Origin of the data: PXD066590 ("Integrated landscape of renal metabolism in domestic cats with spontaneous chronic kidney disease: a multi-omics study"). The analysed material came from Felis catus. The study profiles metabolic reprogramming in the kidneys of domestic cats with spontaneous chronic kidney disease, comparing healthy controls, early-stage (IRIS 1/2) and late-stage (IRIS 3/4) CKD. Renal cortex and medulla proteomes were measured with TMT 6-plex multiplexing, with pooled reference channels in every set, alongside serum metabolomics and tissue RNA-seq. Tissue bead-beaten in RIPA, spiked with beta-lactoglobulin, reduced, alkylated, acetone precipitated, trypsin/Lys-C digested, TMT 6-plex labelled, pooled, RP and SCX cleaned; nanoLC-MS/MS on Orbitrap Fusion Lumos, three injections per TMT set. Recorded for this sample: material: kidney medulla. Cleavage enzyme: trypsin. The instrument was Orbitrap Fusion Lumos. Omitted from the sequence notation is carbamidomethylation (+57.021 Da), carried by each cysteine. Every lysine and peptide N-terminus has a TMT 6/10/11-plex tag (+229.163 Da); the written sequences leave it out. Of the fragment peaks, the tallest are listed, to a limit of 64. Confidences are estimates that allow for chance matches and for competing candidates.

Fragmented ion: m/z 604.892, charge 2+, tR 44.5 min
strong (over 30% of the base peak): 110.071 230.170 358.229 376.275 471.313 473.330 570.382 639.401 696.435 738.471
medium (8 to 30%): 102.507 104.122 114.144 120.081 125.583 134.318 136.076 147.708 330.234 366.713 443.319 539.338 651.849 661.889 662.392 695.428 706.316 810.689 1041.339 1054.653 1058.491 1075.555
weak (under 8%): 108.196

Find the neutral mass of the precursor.
1207.769 Da, calculated as (m/z − 1.00728) × 2.

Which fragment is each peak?
y1 +K 376.275, y2 +P 473.330, y3 +P 570.382, y5 +AP 738.471, b2 +IQ 471.313, b4 +AP 639.401, a2 443.319, tag ion 230.170

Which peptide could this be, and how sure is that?
IQAPPPK
Certainty: 85%
Other possibilities: QIAPPPK (prob. 5%)

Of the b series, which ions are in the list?
b2 and b4.

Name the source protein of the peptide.
BAT2 N-terminal domain-containing protein (PRRC2A, A0ABI7ZDB4), residues 879 to 885.